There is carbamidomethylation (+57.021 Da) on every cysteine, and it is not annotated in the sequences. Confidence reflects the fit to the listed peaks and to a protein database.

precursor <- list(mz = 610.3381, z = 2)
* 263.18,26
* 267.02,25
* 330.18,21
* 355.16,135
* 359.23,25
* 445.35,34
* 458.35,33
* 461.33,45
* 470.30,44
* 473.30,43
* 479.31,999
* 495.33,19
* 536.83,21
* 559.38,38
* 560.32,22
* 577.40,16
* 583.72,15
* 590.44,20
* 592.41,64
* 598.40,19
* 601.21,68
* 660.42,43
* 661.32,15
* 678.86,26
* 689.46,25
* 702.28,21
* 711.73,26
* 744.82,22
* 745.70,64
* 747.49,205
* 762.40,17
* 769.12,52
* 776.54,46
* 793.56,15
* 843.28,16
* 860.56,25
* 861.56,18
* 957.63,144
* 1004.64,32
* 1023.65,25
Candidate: FDPISTTVLAR - 0.99
Elemental formula: C55H90N14O17
Monoisotopic mass: 1218.6608 Da
Mass error: +0.7 ppm
Intensity explained: 65%
Backbone bonds with an ion: 8 of 10
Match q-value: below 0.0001
Source protein: Cell shape-determining protein MreC (mreC, A0A0H3KD55)
Location: 107-117
Order not shown by the fragments: L9-R11
Peaks accounted for:
263.18	b2
359.23	y3
445.35	a4
458.35	y4
473.30	b4
479.31	y9²⁺
536.83	y10²⁺
559.38	y5
560.32	b5
660.42	y6
747.49	y7
762.40	b7
860.56	y8
957.63	y9

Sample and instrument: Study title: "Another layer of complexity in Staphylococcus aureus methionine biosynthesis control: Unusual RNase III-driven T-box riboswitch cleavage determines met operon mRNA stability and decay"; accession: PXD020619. The biological source of the sample is Staphylococcus aureus subsp. aureus str. Newman. The sample: strain: Newman; material: cells; medium: chemically defined medium without methionine; treatment: methionine addition after methionine deprivation; dose: 10 mM methionine; time: 240 min after methionine addition; method: Orbitrap Elite, label-free. Peptides were produced with trypsin as the protease. Fragmentation used: CID. Fragments were measured at unit resolution, so match them within 0.5 m/z.